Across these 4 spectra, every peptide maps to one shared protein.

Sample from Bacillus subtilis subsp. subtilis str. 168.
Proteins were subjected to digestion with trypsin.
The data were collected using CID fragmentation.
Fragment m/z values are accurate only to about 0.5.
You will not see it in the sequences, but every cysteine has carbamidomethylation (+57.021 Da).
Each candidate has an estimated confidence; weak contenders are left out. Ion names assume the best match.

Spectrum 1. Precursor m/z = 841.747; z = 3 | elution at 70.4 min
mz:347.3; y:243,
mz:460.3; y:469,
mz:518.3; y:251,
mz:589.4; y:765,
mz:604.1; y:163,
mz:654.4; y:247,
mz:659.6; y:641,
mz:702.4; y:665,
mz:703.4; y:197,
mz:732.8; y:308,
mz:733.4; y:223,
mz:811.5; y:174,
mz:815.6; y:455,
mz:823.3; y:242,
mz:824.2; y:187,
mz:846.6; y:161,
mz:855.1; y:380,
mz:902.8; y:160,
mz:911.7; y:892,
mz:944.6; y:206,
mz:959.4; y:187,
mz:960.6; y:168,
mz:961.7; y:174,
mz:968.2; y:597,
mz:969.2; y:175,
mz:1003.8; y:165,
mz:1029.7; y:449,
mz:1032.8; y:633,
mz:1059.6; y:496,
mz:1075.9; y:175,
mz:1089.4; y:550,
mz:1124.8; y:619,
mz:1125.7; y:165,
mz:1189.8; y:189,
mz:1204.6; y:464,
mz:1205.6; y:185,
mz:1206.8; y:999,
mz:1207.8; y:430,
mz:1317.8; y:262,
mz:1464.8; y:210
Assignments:
y3 347.3
y4 460.3
b4 518.3
y5 589.4
y10^2 604.1
b11^2 659.6
y6 702.4
y6 13C 703.4
b12^2 732.8
b6 733.4
y7 815.6
b7 846.6
b14^2 855.1
b15-H2O^2 902.8
b15^2 911.7
y8 944.6
b8 961.7
b16^2 968.2
y17^2 1003.8
b17^2 1032.8
y9 1059.6
b18^2 1089.4
b19^2 1124.8
b10 1204.6
b10 13C 1205.6
y10 1206.8
y10 13C 1207.8
b11 1317.8
b12 1464.8
Best candidate: NQFQSQIDDQIFDELLELAEK
How sure: 99%

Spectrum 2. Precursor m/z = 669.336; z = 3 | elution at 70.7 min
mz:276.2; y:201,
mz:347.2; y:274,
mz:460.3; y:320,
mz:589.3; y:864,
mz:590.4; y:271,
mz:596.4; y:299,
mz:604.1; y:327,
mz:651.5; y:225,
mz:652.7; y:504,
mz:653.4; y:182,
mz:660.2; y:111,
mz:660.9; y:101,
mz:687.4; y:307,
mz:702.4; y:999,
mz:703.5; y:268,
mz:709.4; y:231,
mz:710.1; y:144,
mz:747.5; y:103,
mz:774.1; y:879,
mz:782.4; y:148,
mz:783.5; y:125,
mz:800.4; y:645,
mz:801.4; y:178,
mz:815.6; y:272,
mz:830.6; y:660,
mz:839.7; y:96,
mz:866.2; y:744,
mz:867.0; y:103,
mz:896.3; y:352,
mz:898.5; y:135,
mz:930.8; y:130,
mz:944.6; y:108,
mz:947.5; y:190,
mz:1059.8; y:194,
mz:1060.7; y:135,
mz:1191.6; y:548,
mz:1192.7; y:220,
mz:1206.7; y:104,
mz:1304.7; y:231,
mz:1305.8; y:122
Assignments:
y2 276.2
y3 347.2
y4 460.3
y5 589.3
y5 13C 590.4
b10^2 596.4
y10^2 604.1
y11-H2O^2 651.5
b11^2 652.7
y11^2 660.2
b6 687.4
y6 702.4
y6 13C 703.5
b12^2 709.4
b13^2 774.1
b7-H2O or y13^2 782.4
b7 800.4
b7 13C 801.4
y7 815.6
b14^2 830.6
y14^2 839.7
b15^2 866.2
y15^2 896.3
b16^2 930.8
y8 944.6
b8 947.5
y9 1059.8
y9 13C 1060.7
b10 1191.6
b10 13C 1192.7
y10 1206.7
b11 1304.7
b11 13C 1305.8
Best candidate: SQIDDQIFDELLELAEK
How sure: 99%

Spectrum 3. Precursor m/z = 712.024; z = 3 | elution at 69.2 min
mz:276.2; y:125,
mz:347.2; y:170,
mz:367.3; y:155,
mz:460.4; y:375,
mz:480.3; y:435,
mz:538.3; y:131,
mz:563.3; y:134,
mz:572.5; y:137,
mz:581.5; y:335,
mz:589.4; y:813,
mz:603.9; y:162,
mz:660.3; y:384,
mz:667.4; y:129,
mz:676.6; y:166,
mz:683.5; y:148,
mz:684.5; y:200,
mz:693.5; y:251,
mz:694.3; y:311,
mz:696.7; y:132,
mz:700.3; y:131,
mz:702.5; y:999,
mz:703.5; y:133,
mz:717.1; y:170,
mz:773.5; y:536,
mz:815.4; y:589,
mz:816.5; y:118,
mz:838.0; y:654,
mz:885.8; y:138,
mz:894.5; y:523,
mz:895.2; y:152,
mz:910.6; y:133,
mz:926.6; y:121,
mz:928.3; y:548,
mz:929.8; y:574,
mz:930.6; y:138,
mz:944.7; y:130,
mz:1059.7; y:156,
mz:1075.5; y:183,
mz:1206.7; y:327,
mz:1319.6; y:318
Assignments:
y2 276.2
y3 347.2
y4 460.4
b9^2 538.3
y5 589.4
y10^2 603.9
b11^2 or y11^2 660.3
y6-H2O 684.5
y6 702.5
y6 13C 703.5
b12^2 717.1
b13^2 773.5
b7 815.4
b7 13C 816.5
b14^2 838.0
b15^2 894.5
b8-H2O 910.6
y8-H2O 926.6
b16^2 929.8
y8 944.7
y9 1059.7
b9 1075.5
y10 1206.7
b11 1319.6
Best candidate: QSQIDDQIFDELLELAEK
How sure: 99%

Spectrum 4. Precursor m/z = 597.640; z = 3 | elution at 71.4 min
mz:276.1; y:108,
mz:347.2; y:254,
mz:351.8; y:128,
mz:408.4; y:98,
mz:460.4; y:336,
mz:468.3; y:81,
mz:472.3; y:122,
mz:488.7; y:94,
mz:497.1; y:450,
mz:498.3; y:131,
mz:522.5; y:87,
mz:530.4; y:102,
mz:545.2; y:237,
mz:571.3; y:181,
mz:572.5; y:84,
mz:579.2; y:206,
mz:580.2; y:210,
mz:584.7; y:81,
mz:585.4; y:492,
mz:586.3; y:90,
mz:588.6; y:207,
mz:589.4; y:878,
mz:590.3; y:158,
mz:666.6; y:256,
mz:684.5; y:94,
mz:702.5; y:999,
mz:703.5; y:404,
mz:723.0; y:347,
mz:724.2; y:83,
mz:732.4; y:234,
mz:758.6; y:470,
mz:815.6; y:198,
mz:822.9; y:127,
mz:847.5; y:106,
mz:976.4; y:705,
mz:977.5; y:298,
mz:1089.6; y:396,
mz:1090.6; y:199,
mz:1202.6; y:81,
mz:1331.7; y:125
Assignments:
y2 276.1
y3 347.2
y6^2 351.8
y7^2 408.4
y4 460.4
b4 472.3
b8^2 488.7
y9^2 530.4
b9^2 545.2
y5-H2O 571.3
y5-H2O 13C 572.5
b5 585.4
b5 13C 586.3
y5 589.4
y5 13C 590.3
b11^2 666.6
y6-H2O 684.5
y6 702.5
y6 13C 703.5
b12^2 723.0
b6 732.4
b13^2 758.6
y7 815.6
b14^2 822.9
b7 847.5
b8 976.4
b8 13C 977.5
b9 1089.6
b9 13C 1090.6
b10 1202.6
b11 1331.7
Best candidate: IDDQIFDELLELAEK
How sure: 99%

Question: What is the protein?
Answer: Uncharacterized protein YlxR (ylxR, P32728).

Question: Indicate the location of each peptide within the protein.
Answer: NQFQSQIDDQIFDELLELAEK (68-88), QSQIDDQIFDELLELAEK (71-88), SQIDDQIFDELLELAEK (72-88), IDDQIFDELLELAEK (74-88).

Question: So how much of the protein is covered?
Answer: Covered residues: 21/91 (23%).